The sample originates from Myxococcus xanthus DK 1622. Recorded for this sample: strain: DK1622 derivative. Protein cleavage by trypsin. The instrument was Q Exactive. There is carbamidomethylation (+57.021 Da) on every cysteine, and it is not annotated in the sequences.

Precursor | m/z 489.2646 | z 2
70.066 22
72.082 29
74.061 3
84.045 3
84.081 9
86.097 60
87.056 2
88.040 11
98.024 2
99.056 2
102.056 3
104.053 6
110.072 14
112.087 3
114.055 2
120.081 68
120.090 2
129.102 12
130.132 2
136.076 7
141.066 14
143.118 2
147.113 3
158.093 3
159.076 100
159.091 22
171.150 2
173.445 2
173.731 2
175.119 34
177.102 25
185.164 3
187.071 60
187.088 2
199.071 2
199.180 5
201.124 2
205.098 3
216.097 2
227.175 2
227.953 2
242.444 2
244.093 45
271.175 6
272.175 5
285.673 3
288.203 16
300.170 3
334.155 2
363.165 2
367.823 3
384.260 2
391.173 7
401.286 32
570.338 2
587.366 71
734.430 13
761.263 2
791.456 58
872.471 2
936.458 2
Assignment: DAGFWLLR - 99%
Precursor error: +1.6 ppm; Share of listed intensity explained: 80%; Backbone bonds with an ion: 6 of 7; Protein match: Peptidase, M14 family (MXAN_0964, Q1DDP8); Location: 104-111; Precursor neutral mass: 976.515 Da; Residues the ladder does not order: D1-A2
Peak annotations: 175.119 (y1), 288.203 (y2), 401.286 (y3), 587.366 (y4), 734.430 (y5), 791.456 (y6), 187.071 (b2), 244.093 (b3), 158.093 (y1-NH3), 271.175 (y2-NH3), 384.260 (y3-NH3), 570.338 (y4-NH3), 285.673 (y4-NH3++), 88.040 (a1), 159.076 (a2), 216.097 (a3), 177.102 (internal GF-CO), 199.180 (internal LL-CO), 205.098 (internal GF), 227.175 (internal LL), 272.175 (internal WL-CO), 300.170 (internal WL), 334.155 (internal FW), 391.173 (internal GFW), 86.097 (Imm-L/I), 112.087 (Imm-R-NH3), 120.081 (Imm-F), 159.091 (Imm-W)